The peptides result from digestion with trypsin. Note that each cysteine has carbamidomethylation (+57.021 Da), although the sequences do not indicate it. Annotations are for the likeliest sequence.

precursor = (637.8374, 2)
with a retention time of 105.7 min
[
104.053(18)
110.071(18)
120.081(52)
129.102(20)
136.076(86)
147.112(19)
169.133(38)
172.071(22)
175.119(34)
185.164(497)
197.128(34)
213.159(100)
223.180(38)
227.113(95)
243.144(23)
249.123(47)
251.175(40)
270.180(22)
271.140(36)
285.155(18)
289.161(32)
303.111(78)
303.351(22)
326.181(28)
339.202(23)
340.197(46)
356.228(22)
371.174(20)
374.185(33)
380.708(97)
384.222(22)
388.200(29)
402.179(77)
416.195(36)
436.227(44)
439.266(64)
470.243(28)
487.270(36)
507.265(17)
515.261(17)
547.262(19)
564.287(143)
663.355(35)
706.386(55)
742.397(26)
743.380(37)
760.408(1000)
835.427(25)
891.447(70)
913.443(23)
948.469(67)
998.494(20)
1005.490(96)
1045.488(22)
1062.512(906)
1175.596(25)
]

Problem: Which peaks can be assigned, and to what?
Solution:
  175.119 y1
  289.161 y3
  436.227 y4
  507.265 y5
  564.287 y6
  663.355 y7
  760.408 y8
  380.708 y8++
  891.447 y9
  948.469 y10
  1005.490 y11
  1062.512 y12
  1175.596 y13
  213.159 b2
  270.180 b3
  384.222 b5
  515.261 b6
  547.262 y6-NH3
  743.380 y8-NH3
  1045.488 y12-NH3
  185.164 a2
  356.228 a5
  487.270 a6
  169.133 int(PV-CO)
  172.071 int(GGG)
  197.128 int(PV)
  285.155 int(IGGG)
  303.111 int(GGGM)
  104.053 imm(M)
  120.081 imm(F)

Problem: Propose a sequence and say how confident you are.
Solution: VIGGGMPVGAFGGR [99%]

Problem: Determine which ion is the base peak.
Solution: m/z: 760.408 | Ion: y8 | Description: the last 8 residues (PVGAFGGR), charge 1+